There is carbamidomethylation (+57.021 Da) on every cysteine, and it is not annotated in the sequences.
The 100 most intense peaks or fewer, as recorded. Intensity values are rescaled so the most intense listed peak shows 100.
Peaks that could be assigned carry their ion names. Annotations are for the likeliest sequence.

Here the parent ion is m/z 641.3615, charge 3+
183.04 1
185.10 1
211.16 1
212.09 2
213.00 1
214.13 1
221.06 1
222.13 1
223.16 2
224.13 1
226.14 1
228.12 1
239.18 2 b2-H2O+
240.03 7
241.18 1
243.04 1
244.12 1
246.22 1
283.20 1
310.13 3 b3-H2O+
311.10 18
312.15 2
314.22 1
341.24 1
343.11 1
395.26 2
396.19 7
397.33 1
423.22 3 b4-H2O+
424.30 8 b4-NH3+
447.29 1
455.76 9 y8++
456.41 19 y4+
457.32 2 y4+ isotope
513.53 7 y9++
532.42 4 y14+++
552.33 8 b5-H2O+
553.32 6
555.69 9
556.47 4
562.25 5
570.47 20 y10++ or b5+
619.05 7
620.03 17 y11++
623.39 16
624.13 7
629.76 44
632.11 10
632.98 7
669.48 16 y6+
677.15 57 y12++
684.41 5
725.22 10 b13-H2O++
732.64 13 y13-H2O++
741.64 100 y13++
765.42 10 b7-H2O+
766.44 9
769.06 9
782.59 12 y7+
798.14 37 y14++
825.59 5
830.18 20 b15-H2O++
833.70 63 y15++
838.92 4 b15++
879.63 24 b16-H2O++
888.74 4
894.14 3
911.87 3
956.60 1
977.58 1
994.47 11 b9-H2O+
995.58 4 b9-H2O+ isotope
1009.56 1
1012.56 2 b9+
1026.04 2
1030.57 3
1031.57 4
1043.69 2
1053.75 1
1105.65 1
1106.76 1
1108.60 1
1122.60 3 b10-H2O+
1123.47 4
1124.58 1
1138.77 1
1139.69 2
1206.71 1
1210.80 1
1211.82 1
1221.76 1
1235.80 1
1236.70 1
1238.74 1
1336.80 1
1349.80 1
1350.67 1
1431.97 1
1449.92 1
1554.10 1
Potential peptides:
- QQALENVNDKLNVPLVK (prob. 0.99)
Formula: C84H144N24O27; Calculated monoisotopic mass: 1921.0633 Da; Precursor mass error: -0.3 ppm; Intensity explained: 67%; Backbone bonds with an ion: 11 of 16; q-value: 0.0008; Protein: asparaginase (ansA, A0A0H3KCT5); Residues: 194-210; Species: Staphylococcus aureus; Precursor neutral mass: 1921.063 Da

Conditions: The analysed material came from Staphylococcus aureus subsp. aureus str. Newman. Sample details: strain: Newman; material: cells; medium: chemically defined medium without methionine; treatment: methionine addition after methionine deprivation; dose: 10 mM methionine. Protease used: trypsin. Fragment tolerance: 0.5 m/z.